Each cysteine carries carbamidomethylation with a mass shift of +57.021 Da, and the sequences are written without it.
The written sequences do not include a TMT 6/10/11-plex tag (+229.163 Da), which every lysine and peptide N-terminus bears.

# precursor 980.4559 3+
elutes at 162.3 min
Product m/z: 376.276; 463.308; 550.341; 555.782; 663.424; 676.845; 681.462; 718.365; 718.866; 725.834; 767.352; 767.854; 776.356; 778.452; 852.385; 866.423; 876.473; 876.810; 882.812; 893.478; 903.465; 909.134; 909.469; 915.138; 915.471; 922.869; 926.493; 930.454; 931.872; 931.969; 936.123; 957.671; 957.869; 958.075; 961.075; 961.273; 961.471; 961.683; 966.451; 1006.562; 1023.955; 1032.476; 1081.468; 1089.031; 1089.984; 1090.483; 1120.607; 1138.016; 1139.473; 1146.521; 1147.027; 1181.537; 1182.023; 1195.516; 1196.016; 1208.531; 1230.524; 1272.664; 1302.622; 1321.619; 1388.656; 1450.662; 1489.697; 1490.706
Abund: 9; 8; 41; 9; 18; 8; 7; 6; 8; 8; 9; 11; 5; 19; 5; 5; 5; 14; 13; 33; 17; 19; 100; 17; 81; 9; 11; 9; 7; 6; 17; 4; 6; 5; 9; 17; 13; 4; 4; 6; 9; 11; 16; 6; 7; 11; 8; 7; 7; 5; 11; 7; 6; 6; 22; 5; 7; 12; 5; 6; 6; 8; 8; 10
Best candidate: RIS(+79.97)IFS(+79.97)DLETS(+79.97)TNIDDISSK
Confidence: 35%
Not ruled out: RIS(+79.97)IFS(+79.97)DLETST(+79.97)NIDDISSK (confidence 35%); RIS(+79.97)IFS(+79.97)DLET(+79.97)STNIDDISSK (confidence 25%)
The site of the modification is ambiguous.
Protein's organism: Plasmodium falciparum; Observed mass: 2938.346 Da
Fragment annotation, assuming the first:
y1: 376.276
y2: 463.308
y3: 550.341
b7-H3PO4++: 555.782
y4: 663.424
b9-H3PO4++: 676.845
b4-H3PO4: 681.462
b9++: 725.834
b10-H2O++: 767.352
b10-H2O++ iso1: 767.854
b10++: 776.356
y5: 778.452
y13++: 866.423
y6: 893.478
y7: 1006.562
b15-H3PO4++: 1032.476
b15++: 1081.468
b16-H3PO4++: 1089.984
b16-H3PO4++ iso1: 1090.483
y8: 1120.607
b17-H3PO4++: 1146.521
b17-H3PO4++ iso1: 1147.027
b17++: 1195.516
b7: 1208.531
b18-NH3++: 1230.524
b8: 1321.619
y10: 1388.656
b9: 1450.662
y11: 1489.697
y11 iso1: 1490.706

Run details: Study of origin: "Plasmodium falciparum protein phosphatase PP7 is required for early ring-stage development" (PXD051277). Sample source (organism): Plasmodium falciparum 3D7. Proteins were digested with trypsin. The peptide ions were fragmented by CID; the mass spectrometer was Orbitrap Eclipse.